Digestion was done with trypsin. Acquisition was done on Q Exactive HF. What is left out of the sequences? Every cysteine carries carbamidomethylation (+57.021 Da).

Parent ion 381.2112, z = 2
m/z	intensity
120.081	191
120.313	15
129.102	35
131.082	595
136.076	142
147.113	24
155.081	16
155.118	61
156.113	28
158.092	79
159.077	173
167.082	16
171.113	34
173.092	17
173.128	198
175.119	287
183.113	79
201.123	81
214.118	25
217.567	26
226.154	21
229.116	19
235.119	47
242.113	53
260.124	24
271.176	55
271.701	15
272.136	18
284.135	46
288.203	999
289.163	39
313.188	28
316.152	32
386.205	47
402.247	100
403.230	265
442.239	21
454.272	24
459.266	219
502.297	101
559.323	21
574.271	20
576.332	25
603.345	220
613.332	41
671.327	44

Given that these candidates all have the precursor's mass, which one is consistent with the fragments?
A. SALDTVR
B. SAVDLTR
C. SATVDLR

SATVDLR, labeled C. b and y ions matched: 3 for A, 3 for B and 7 for C.

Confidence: very strong, 98%
Fragment matches: 131.082 is a2, 155.081 is int AT-H2O, 158.092 is y1-NH3, 159.077 is b2, 173.092 is int AT, 173.128 is int TV-CO, 175.119 is y1, 183.113 is int TV-H2O, 201.123 is int TV, 229.116 is int DL, 242.113 is b3-H2O, 260.124 is b3, 271.176 is y2-NH3, 288.203 is y2, 316.152 is int TVD, 386.205 is y3-NH3, 403.230 is y3, 502.297 is y4, 603.345 is y5